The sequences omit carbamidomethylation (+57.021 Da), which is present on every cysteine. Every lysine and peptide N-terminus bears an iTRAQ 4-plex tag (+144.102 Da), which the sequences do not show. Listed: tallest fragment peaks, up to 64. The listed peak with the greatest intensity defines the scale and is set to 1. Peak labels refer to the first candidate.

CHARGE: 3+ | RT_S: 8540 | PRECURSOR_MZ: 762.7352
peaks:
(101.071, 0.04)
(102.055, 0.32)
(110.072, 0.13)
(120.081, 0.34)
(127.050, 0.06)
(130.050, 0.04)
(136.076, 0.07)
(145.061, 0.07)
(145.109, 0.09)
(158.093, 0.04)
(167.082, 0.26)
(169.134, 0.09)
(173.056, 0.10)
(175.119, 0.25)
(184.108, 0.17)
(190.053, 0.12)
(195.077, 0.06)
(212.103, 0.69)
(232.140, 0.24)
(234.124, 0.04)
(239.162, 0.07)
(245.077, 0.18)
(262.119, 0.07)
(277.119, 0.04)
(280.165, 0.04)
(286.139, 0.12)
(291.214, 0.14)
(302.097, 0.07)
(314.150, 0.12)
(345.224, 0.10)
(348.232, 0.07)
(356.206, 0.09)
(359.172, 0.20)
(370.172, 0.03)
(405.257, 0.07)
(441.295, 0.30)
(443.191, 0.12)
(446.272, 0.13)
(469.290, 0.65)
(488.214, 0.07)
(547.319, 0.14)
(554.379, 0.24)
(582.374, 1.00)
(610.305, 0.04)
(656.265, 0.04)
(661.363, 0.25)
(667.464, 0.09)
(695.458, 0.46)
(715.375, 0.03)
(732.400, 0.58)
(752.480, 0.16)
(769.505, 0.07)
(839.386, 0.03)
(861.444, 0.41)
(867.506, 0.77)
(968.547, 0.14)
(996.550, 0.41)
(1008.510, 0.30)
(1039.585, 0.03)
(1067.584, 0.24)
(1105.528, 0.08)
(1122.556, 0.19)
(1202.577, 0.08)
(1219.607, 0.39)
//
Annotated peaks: 175.119 is y1 +R, 232.140 is y2 +G, 345.224 is y3 +I, 446.272 is y4 +T, 547.319 is y5 +T, 661.363 is y6 +N, 732.400 is y7 +A, 861.444 is y8 +E, 1008.510 is y9 +F, 1122.556 is y10 +N, 1219.607 is y11 +P, 610.305 is y11(2+), 356.206 is b3 +PGG, 469.290 is b4 +L, 582.374 is b5 +L, 695.458 is b6 +L, 752.480 is b7 +G, 867.506 is b8 +D, 996.550 is b9 +E, 1067.584 is b10 +A, 158.093 is y1-NH3, 715.375 is y7-NH3, 1105.528 is y10-NH3, 1202.577 is y11-NH3, 441.295 is a4, 554.379 is a5, 667.464 is a6, 968.547 is a9, 1039.585 is a10, 145.061 is internal-GD-CO, 173.056 is internal-GD, 184.108 is internal-PN-CO, 212.103 is internal-PN, 234.124 is internal-NF-CO, 245.077 is internal-DE, 262.119 is internal-NF, 277.119 is internal-FE, 286.139 is internal-LGD, 302.097 is internal-GDE, 359.172 is internal-PNF, 488.214 is internal-PNFE, 102.055 is Imm-E, 120.081 is Imm-F, 145.109 is cleaved tag
Assignment: PGGLLLGDEAPNFEANTTIGR
Match probability: 99%
Not ruled out: none close
Modified residues: only the fixed ones
Molecular formula: C97[13C]3H160N27[15N]O33
Theoretical neutral mass: 2285.1774 Da
Precursor mass error: +2.8 ppm
Intensity explained: 86%
Bonds covered: 18 of 20
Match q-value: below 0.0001
Measured neutral mass: 2285.184 Da
Residues whose order the peaks leave open: P1-G3

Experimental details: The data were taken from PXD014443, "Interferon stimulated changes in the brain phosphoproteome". This one is from Mus musculus. Sample details: material: primary astrocytes; extract: singly phosphorylated peptides; fraction: 2. The peptides come from proteins digested with trypsin. The measurements were made on Q Exactive.